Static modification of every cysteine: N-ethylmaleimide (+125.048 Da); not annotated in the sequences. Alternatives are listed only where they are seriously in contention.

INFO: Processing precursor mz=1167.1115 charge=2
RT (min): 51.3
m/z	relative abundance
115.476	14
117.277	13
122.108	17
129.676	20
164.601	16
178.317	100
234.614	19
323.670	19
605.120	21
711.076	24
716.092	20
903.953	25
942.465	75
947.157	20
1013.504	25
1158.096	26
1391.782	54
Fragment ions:
ion	m/z
y10	942.465
b14	1391.782
p-H2O++	1158.096
y11	1013.504
y19++	903.953
Shortlist: {"LAQTLHSTLNAVAAPGSTPADAAR": "about even"}

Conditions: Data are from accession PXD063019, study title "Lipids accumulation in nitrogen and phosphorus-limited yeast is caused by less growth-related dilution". Species listed for the study: Yarrowia lipolytica and Rhodotorula toruloides. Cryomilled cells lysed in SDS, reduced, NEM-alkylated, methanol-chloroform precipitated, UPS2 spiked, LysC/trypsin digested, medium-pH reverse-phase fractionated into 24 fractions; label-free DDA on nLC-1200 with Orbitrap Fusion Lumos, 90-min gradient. Sample conditions: strain: IFO0880; material: cells; method: label-free data-dependent acquisition, Orbitrap Fusion Lumos. Digestion: trypsin. Peptide fragmentation: HCD.